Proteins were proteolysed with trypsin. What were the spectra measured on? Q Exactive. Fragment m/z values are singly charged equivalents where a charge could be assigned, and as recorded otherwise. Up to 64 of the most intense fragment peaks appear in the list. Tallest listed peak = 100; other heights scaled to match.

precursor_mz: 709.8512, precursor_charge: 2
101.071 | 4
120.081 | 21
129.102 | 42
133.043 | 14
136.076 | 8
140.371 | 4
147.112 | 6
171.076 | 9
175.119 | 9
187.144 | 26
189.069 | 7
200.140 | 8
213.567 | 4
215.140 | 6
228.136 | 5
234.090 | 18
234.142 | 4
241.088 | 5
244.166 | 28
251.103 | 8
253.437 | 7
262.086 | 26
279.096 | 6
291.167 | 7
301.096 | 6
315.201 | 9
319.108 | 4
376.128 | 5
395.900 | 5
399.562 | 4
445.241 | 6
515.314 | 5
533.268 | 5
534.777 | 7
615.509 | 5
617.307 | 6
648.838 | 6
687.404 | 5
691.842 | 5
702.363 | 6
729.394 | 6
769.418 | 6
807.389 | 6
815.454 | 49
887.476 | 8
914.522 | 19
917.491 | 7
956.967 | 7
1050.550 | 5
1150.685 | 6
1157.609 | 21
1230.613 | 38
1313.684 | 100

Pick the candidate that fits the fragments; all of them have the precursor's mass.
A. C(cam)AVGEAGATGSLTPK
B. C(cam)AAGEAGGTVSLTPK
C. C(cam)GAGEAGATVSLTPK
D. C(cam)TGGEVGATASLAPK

It is D, C(cam)TGGEVGATASLAPK. b and y ions with a match: 2 for A, 2 for B, 2 for C and 11 for D.

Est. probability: 99%
Fragment matches:
129.10 y1-H2O+
133.04 a1+
147.11 y1+
228.14 int(VGA)
234.09 a2+
244.17 y2+
262.09 b2+
301.10 b3-H2O+
315.20 y3+
319.11 b3+
376.13 b4+
515.31 y5+
687.40 y7+
815.45 y9+
914.52 y10+
1157.61 y13+